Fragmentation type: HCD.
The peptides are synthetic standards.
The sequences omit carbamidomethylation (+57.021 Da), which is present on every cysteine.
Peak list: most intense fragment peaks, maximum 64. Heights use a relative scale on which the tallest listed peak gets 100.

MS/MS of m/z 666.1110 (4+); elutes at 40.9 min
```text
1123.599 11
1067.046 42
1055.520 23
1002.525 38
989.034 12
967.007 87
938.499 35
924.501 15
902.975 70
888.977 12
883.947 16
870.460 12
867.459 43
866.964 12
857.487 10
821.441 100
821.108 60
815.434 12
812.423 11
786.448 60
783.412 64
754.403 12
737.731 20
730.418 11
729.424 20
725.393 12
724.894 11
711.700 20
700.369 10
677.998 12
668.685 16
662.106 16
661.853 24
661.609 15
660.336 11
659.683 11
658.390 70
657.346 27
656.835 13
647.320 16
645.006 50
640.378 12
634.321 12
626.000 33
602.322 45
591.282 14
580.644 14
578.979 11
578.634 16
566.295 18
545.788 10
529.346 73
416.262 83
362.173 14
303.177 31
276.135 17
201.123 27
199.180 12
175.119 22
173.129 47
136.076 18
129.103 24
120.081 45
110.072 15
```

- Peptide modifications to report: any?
  No, none to report.

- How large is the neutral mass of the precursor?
  2660.415 Da = 4 × (m/z − 1.00728).

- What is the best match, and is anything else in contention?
  1. SLLHLSSWRRPDVGEAAGAELLQR, probability 0.99

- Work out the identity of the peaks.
  175.119 → y1
303.177 → y2
416.262 → y3
529.346 → y4
658.390 → y5
729.424 → y6
786.448 → y7
857.487 → y8
737.731 → y20³⁺
783.412 → y21³⁺
821.108 → y22³⁺
201.123 → b2
924.501 → b8
724.894 → b12²⁺
867.459 → b15²⁺
578.634 → b15³⁺
902.975 → b16²⁺
602.322 → b16³⁺
938.499 → b17²⁺
626.000 → b17³⁺
967.007 → b18²⁺
645.006 → b18³⁺
1002.525 → b19²⁺
668.685 → b19³⁺
1067.046 → b20²⁺
711.700 → b20³⁺
1123.599 → b21²⁺
640.378 → y5-H2O
173.129 → a2
661.609 → p-H2O⁴⁺
661.853 → p-NH3⁴⁺
110.072 → H immonium
662.106 → p-NH3⁴⁺ M+1
725.393 → b12²⁺ M+1
821.441 → y22³⁺ M+1

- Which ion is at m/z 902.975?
  Peak at m/z 902.975, assigned b16²⁺: the first 16 residues (SLLHLSSWRRPDVGEA), charge 2+.

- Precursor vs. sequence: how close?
  Taking 666.1109 as the calculated m/z, the error equals +0.1 ppm.

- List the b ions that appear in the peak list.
  b2, b8, b12, b15, b16, b17, b18, b19, b20 and b21.